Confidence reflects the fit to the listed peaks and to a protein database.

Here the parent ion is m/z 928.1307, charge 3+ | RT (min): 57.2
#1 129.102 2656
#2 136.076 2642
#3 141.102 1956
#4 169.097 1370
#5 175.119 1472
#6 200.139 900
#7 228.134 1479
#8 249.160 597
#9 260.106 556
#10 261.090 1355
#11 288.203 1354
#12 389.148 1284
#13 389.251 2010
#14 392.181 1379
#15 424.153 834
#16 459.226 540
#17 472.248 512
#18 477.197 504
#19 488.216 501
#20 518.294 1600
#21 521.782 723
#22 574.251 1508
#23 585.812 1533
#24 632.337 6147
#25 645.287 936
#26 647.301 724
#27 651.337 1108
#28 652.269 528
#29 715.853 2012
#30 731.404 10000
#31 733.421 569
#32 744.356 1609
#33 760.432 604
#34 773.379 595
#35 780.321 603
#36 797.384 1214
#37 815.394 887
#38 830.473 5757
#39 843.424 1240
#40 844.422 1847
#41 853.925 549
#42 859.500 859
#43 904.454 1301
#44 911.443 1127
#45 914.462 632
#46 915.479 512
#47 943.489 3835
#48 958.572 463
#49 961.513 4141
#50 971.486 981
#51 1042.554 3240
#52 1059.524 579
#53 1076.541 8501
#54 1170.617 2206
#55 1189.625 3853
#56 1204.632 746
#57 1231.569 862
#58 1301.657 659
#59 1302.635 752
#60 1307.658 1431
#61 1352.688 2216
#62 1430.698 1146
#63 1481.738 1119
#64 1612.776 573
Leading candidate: KAPPTYDAVVQMEYLDMVVNETLR, 99%
Modifications: none; Error: -0.5 ppm; Bond coverage: 18 of 23; Protein match: Cytochrome P450 3A5 (CYP3A5, P20815); Residues: 342-365; Measured neutral mass: 2781.370 Da; Order not shown by the fragments: K1-A2, P3-D7
Peak identities: y1 = 175.119, y2 = 288.203, y3 = 389.251, y4 = 518.294, y5 = 632.337, y6 = 731.404, y7 = 830.473, y8 = 961.513, y9 = 1076.541, y10 = 1189.625, y11 = 1352.688, y12 = 1481.738, y13 = 1612.776, b2 = 200.139, b7 = 773.379, b8 = 844.422, b9 = 943.489, b9^2+ = 472.248, b10 = 1042.554, b10^2+ = 521.782, b11 = 1170.617, b11^2+ = 585.812, b12 = 1301.657, b12^2+ = 651.337, b13 = 1430.698, b13^2+ = 715.853, b14^2+ = 797.384, b15^2+ = 853.925, b16^2+ = 911.443, y9-NH3 = 1059.524, AP-CO internal = 141.102, AP internal = 169.097, VQ internal = 228.134, QM internal = 260.106, ME internal = 261.090, QME internal = 389.148, YLD internal = 392.181, MEY internal = 424.153, PPTY internal = 459.226, PTYD internal = 477.197, VQME internal = 488.216, PPTYD internal = 574.251, PPTYDA internal = 645.287, PTYDAV internal = 647.301, imm Y = 136.076

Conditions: This one is from Homo sapiens. Fragmentation: HCD.